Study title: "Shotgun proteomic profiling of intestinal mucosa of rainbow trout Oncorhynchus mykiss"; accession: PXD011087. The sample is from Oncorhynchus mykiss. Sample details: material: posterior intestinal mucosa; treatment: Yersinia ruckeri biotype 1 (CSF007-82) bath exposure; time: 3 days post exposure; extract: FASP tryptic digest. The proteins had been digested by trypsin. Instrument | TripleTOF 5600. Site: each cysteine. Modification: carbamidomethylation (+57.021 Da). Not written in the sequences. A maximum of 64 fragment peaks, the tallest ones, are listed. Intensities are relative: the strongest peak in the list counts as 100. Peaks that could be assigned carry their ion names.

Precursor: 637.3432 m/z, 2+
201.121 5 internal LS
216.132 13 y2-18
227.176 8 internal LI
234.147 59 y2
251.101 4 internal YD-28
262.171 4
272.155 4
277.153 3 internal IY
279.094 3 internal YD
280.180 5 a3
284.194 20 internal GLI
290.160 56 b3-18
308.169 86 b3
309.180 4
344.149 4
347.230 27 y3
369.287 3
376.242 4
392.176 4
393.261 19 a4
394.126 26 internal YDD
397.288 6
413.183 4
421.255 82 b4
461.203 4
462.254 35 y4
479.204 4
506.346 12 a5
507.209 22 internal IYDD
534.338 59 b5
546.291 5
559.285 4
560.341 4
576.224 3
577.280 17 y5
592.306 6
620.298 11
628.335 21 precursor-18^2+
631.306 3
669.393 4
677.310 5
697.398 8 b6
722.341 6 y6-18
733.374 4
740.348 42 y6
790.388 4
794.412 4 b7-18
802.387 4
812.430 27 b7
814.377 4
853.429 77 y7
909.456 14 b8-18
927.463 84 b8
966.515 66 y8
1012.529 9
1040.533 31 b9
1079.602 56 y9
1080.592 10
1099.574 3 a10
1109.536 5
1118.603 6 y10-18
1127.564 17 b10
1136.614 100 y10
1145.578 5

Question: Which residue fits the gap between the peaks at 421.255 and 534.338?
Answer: The peaks are 113.083 apart, matching leucine or isoleucine (L/I) with residue mass 113.084.

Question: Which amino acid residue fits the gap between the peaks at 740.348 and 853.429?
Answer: Measured gap 113.081 versus residue mass 113.084: a match to leucine or isoleucine (L/I).

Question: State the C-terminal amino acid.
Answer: K, that is, lysine.

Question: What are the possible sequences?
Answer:
1) HGLIIYDDLSK (almost certain, 99%)

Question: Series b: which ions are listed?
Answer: b3, b4, b5, b6, b7, b8, b9 and b10.

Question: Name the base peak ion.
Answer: At m/z 1136.614 the ion is y10, which denotes the last 10 residues (GLIIYDDLSK), charge 1+.

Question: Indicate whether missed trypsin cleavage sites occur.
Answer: No missed sites.